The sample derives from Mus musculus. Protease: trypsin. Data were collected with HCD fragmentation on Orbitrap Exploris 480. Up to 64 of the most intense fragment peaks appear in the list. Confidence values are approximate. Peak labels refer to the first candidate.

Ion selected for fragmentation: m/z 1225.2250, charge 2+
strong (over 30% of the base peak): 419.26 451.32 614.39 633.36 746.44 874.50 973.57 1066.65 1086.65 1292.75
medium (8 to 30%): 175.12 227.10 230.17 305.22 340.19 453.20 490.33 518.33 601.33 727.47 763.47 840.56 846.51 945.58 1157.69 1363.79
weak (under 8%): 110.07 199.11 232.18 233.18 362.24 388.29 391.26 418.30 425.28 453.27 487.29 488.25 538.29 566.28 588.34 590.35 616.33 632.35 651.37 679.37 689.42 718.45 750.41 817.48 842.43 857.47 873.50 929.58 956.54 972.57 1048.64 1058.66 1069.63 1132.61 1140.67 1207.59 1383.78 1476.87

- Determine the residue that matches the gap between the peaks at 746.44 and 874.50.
  The peaks are 128.06 apart, matching glutamine (Q) with residue mass 128.06.

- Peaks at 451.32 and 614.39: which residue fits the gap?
  The residue matching the gap of 163.07 is tyrosine (Y), residue mass 163.06.

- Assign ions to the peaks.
  m/z 451.32: y1
m/z 614.39: y2
m/z 727.47: y3
m/z 840.56: y4
m/z 1066.65: y6
m/z 1292.75: y8
m/z 1363.79: y9
m/z 1476.87: y10
m/z 419.26: b1
m/z 518.33: b2
m/z 633.36: b3
m/z 746.44: b4
m/z 874.50: b5
m/z 973.57: b6
m/z 1086.65: b7
m/z 1157.69: b8
m/z 1383.78: b10
m/z 1048.64: y6-H2O
m/z 616.33: b3-NH3
m/z 857.47: b5-NH3
m/z 956.54: b6-NH3
m/z 1069.63: b7-NH3
m/z 1140.67: b8-NH3
m/z 391.26: a1
m/z 490.33: a2
m/z 718.45: a4
m/z 846.51: a5
m/z 945.58: a6
m/z 1058.66: a7
m/z 199.11: internal-PE-CO
m/z 227.10: internal-PE
m/z 340.19: internal-PEL
m/z 453.20: internal-PEPE
m/z 453.27: internal-PELL
m/z 566.28: internal-PEPEL
m/z 679.37: internal-PEPELL
m/z 305.22: tag ion

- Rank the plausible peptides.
  1) [TMTpro]-NVDLQVLAPEPELLYK[TMTpro] 99%

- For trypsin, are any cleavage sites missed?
  No missed sites.